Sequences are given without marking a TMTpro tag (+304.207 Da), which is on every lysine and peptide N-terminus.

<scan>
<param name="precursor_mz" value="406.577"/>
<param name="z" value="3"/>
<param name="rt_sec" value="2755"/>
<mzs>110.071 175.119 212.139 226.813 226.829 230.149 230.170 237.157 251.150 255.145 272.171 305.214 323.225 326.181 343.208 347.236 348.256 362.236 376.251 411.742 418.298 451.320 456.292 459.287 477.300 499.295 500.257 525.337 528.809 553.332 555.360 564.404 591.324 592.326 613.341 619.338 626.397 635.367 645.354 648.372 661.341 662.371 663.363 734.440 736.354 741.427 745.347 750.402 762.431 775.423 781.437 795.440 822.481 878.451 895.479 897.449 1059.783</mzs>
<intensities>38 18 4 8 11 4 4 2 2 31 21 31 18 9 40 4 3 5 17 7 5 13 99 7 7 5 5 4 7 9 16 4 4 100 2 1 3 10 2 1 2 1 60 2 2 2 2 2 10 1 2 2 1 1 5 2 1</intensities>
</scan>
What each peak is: 175.119 -> y1 +R; 272.171 -> y2 +P; 343.208 -> y3 +A; 456.292 -> y4 +I; 555.360 -> y5 +V; 626.397 -> y6 +A; 741.427 -> y7 +D; 376.251 -> b1 +A; 477.300 -> b2 +T; 592.326 -> b3 +D; 663.363 -> b4 +A; 762.431 -> b5 +V; 255.145 -> y2-NH3; 326.181 -> y3-NH3; 459.287 -> b2-H2O; 645.354 -> b4-H2O; 348.256 -> a1; 635.367 -> a4; 734.440 -> a5; 305.214 -> tag ion
Putative peptide: ATDAVIAPR [99%]
PTMs: only the fixed ones; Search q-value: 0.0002; Order not shown by the fragments: none

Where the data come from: The sample was digested using trypsin. The instrument in this experiment was Orbitrap Fusion Lumos.